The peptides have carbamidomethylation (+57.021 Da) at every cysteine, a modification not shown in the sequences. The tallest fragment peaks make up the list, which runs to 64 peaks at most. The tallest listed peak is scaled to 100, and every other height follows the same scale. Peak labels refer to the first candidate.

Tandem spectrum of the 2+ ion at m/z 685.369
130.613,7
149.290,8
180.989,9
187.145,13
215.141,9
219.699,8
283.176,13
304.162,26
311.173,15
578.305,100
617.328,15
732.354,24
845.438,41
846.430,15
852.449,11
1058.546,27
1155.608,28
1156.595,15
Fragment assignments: {"187.145": "a2", "215.141": "b2", "304.162": "y2", "311.173": "int(PGGV)", "578.305": "y11++", "617.328": "y5", "732.354": "y6", "845.438": "y7", "1058.546": "y10", "1155.608": "y11"}
Peptide matches:
1. LTPGGVLDVVDER - 99%
Mods: none
Formula: C59H100N16O21
Theoretical neutral mass: 1368.7249 Da
Cleavages seen: 6 of 12
From protein: Glutamate decarboxylase (gadB, A0A0D8FW59)
Taxon: Ferrimicrobium acidiphilum
Measured neutral mass: 1368.723 Da
Stretches of unproven order: L1-T2, G4-V6, V9-D11, E12-R13

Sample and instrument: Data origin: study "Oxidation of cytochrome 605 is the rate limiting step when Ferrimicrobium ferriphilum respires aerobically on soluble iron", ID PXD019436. The sample material stems from Ferrimicrobium acidiphilum DSM 19497. Recorded for this sample: strain: DSM 19497; material: cells. Proteolysis: trypsin. Which instrument and fragmentation? Orbitrap Fusion and HCD.